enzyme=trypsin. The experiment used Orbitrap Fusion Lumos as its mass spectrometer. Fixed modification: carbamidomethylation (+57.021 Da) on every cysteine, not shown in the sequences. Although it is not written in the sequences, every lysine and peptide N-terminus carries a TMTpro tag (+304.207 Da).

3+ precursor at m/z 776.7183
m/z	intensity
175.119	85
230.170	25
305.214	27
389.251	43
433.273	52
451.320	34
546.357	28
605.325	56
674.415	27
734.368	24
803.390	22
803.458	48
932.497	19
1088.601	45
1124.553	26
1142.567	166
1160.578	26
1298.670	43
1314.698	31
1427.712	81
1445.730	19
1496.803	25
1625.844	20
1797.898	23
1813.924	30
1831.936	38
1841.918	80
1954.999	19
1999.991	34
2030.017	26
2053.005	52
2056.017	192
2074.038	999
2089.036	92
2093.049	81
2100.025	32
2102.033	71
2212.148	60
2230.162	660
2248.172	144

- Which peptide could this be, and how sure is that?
  * QLQEERPELS(ph)ESELTR, firm

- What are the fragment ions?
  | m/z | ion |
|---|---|
| 1142.567 | y10-H3PO4 |
| 175.119 | y1 |
| 1427.712 | y12-H3PO4 |
| 1841.918 | b13-H3PO4 |
| 605.325 | y5 |
| 433.273 | b1 |
| 803.458 | b4 |
| 1088.601 | b6 |
| 1298.670 | y11-H3PO4 |
| 389.251 | y3 |
| 1314.698 | b8 |
| 546.357 | b2 |
| 674.415 | b3 |
| 305.214 | cleaved tag |
| 1496.803 | b10-H3PO4 |
| 734.368 | y6 |
| 1797.898 | y15-H3PO4 |
| 803.390 | y7-H3PO4 |
| 1625.844 | b11-H3PO4 |
| 932.497 | b5 |
| 1954.999 | b14-H3PO4 |

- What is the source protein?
  Nucleolar transcription factor 1 (Ubtf, P25976), residues 424 to 439.

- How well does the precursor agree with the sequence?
  By calculation the m/z is 776.7183, which means an error of 0.0 ppm.

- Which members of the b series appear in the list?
  b1, b2, b3, b4, b5, b6 and b8.

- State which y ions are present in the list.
  y1, y3, y5 and y6.